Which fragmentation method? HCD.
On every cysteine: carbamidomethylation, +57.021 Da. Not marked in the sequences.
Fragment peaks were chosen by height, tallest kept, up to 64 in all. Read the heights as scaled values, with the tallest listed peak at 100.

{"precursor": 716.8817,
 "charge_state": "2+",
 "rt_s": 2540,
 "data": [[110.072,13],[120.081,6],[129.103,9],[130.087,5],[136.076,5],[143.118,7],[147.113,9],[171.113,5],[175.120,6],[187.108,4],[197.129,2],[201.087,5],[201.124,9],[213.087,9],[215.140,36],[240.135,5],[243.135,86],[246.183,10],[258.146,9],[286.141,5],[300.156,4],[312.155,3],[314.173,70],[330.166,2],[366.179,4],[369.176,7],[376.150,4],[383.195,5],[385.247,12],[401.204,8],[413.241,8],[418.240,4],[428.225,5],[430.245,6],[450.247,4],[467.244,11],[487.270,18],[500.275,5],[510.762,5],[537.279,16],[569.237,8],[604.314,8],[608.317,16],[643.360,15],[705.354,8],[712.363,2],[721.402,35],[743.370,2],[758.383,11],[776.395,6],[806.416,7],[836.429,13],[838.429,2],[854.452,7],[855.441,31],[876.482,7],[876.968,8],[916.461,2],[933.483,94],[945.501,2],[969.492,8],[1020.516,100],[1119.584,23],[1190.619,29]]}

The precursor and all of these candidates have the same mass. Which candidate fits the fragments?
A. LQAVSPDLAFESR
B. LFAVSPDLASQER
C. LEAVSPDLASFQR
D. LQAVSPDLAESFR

C (LEAVSPDLASFQR).

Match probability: 0.99
Fragment annotation: 175.120 [y1 +R], 450.247 [y3 +FQ], 537.279 [y4 +S], 608.317 [y5 +A], 721.402 [y6 +L], 836.429 [y7 +D], 933.483 [y8 +P], 467.244 [y8++], 1020.516 [y9 +S], 510.762 [y9++], 1119.584 [y10 +V], 1190.619 [y11 +A], 243.135 [b2 +LE], 314.173 [b3 +A], 413.241 [b4 +V], 500.275 [b5 +S], 916.461 [y8-NH3], 215.140 [a2], 385.247 [a4], 143.118 [int AV-CO], 171.113 [int AV], 187.108 [int VS], 201.087 [int EA], 213.087 [int PD], 240.135 [int AVS-H2O], 258.146 [int AVS], 300.156 [int EAV], 120.081 [F immonium]